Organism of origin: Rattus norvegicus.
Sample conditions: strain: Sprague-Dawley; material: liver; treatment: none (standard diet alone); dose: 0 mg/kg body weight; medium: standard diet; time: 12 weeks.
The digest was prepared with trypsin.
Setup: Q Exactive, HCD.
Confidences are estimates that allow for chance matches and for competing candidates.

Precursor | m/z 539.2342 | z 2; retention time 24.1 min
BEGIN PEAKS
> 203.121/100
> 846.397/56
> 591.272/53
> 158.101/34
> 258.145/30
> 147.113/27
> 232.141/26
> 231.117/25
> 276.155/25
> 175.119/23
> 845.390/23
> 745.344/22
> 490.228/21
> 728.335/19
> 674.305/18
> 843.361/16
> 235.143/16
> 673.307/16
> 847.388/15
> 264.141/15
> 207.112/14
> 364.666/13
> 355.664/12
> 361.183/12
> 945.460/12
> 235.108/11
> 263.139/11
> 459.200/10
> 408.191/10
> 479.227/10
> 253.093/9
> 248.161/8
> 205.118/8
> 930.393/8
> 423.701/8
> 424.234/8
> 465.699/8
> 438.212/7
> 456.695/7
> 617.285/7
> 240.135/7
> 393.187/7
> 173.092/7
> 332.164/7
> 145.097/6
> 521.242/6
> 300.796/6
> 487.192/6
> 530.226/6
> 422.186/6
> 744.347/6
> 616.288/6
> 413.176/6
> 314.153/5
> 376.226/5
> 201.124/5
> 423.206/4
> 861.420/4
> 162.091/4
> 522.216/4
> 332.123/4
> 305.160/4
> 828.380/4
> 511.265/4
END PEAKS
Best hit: FSDHTEEGR
Match probability: 99%
Molecular formula: C44H64N14O18; Matched intensity: 31%; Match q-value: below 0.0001; Protein: Flavin-containing monooxygenase 3 (Fmo3, Q9EQ76); Residues: 43-51; Order taken from the database: none
Fragment ions: y1 (175.119), a2 (207.112), y2 (232.141), b2 (235.108), b3-H2O (332.123), y6-H2O(2+) (355.664), y3 (361.183), y6(2+) (364.666), y7-H2O(2+) (413.176), y7(2+) (422.186), y8-H2O(2+) (456.695), a4 (459.200), y8(2+) (465.699), b4 (487.192), y4 (490.228), p-H2O(2+) (530.226), y5 (591.272), y6 (728.335), y7 (843.361), y8 (930.393)